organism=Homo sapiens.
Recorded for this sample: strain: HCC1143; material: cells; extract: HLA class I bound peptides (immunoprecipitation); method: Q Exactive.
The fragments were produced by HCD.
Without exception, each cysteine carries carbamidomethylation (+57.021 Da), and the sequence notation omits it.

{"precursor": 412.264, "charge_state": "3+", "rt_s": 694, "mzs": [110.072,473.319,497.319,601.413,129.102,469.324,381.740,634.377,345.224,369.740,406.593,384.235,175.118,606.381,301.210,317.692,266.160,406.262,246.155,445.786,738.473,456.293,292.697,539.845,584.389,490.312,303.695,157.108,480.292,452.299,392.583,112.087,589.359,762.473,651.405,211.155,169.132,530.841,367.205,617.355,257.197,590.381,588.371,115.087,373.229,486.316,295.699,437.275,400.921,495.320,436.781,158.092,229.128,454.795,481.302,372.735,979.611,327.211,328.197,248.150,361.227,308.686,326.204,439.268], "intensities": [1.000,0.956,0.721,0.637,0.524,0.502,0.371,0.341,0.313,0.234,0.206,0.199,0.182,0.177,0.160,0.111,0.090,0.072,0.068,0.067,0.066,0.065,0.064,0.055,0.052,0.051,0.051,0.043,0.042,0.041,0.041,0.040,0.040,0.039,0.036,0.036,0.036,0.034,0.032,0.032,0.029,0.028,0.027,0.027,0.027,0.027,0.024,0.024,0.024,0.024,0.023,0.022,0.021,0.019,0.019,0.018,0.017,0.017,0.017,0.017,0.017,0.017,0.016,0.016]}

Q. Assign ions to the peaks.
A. 175.118 y1 +R | 246.155 y2 +A | 345.224 y3 +V | 473.319 y4 +K | 601.413 y5 +K | 301.210 y5^2 | 738.473 y6 +H | 369.740 y6^2 | 454.795 y8^2 +GI | 979.611 y9 +A | 490.312 y9^2 | 539.845 y10^2 +V | 327.211 b3 +RVA | 384.235 b4 +G | 497.319 b5 +I | 634.377 b6 +H | 317.692 b6^2 | 762.473 b7 +K | 381.740 b7^2 | 445.786 b8^2 +K | 495.320 b9^2 +V | 530.841 b10^2 +A | 157.108 y1-H2O | 158.092 y1-NH3 | 229.128 y2-NH3 | 328.197 y3-NH3 | 456.293 y4-NH3 | 584.389 y5-NH3 | 292.697 y5-NH3^2 | 361.227 y6-NH3^2 | 367.205 b4-NH3 | 480.292 b5-NH3 | 617.355 b6-NH3 | 308.686 b6-H2O^2 | 372.735 b7-H2O^2 | 373.229 b7-NH3^2 | 436.781 b8-H2O^2 | 437.275 b8-NH3^2 | 486.316 b9-H2O^2 | 469.324 a5 | 606.381 a6 | 406.262 precursor-H2O^3 | 406.593 precursor-NH3^3 | 257.197 internal-KK | 266.160 internal-HK | 110.072 imm(H) | 112.087 imm(R-NH3)

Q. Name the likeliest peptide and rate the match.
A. RVAGIHKKVAR
How sure: very strong, 99%
Other candidates: none close